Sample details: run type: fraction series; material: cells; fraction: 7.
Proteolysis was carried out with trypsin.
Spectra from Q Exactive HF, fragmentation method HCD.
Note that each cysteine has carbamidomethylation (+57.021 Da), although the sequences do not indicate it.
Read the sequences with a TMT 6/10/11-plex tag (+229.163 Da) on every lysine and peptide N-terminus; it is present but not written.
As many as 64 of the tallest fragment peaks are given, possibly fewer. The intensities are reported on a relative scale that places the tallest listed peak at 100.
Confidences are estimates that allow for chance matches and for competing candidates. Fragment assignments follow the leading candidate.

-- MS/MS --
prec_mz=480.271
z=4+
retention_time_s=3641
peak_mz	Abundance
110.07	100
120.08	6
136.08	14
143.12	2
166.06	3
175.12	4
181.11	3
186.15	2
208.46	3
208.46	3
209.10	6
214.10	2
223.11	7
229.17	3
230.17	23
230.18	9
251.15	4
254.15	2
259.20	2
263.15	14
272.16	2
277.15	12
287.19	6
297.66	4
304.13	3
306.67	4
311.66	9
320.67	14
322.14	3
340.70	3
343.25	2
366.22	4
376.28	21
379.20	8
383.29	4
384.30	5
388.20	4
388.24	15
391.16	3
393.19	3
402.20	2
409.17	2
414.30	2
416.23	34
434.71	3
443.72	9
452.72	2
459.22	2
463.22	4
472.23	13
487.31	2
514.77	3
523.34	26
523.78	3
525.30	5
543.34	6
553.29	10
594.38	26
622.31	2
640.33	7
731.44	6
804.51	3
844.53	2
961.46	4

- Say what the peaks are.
  y1 376.28
y2 523.34
y3 594.38
y4 731.44
y4²⁺ 366.22
y5 844.53
b1 287.19
b2 416.23
b3 553.29
b3²⁺ 277.15
b4 640.33
b4²⁺ 320.67
b5²⁺ 402.20
b6²⁺ 452.72
b7 961.46
b4-H2O 622.31
b4-H2O²⁺ 311.66
b5-H2O²⁺ 393.19
b6-H2O²⁺ 443.72
b7-H2O²⁺ 472.23
a1 259.20
a2 388.24
a3 525.30
HA-CO internal 181.11
HA internal 209.10
IH internal 251.15
TGI-H2O internal 254.15
TGI internal 272.16
YTG-H2O internal 304.13
YTG internal 322.14
SYTG internal 409.17
imm(H) 110.07
imm(F) 120.08
imm(Y) 136.08
whole tag 230.17

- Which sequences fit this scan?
  GEHSYTGIIHAFK
Certainty: high

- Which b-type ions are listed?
  b1, b2, b3, b4, b5, b6 and b7.

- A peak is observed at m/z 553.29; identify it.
  The signal at m/z 553.29 corresponds to b3, namely the first 3 residues (GEH), charge 1+.